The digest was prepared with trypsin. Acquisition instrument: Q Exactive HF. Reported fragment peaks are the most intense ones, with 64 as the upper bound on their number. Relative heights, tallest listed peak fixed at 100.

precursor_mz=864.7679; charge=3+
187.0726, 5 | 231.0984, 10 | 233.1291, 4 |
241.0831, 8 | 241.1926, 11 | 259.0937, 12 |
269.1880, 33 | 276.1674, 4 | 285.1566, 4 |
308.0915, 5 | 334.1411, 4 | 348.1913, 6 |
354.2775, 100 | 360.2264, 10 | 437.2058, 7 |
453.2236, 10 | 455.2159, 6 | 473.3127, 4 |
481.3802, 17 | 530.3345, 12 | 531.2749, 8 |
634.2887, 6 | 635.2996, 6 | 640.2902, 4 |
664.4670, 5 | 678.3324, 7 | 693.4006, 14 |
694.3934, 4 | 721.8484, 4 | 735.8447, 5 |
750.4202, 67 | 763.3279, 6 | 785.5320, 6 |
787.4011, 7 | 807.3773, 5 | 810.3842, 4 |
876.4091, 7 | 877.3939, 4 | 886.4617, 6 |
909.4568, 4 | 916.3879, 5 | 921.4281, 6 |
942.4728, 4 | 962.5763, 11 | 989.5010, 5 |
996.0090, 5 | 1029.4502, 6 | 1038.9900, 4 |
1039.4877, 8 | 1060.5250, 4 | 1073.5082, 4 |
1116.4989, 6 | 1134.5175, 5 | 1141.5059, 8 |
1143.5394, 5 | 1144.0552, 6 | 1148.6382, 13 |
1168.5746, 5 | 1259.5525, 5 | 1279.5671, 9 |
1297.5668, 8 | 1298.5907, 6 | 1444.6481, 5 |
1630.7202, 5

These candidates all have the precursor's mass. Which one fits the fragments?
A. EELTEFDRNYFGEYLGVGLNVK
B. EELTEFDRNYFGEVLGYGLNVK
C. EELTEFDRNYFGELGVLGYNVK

(B)

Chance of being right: 0.99
Peak annotations:
a2 231.0984
b2-H2O 241.0831
b2 259.0937
internal GLN 285.1566
internal FGE 334.1411
y3 360.2264
b4-H2O 455.2159
y4 473.3127
y5 530.3345
b10-H2O++ 640.2902
y6 693.4006
y7 750.4202
y9 962.5763
y17++ 996.0090
y18++ 1060.5250
b9-H2O 1116.4989
b9 1134.5175
y11 1148.6382
b10-H2O 1279.5671
b10 1297.5668
b11 1444.6481
b13 1630.7202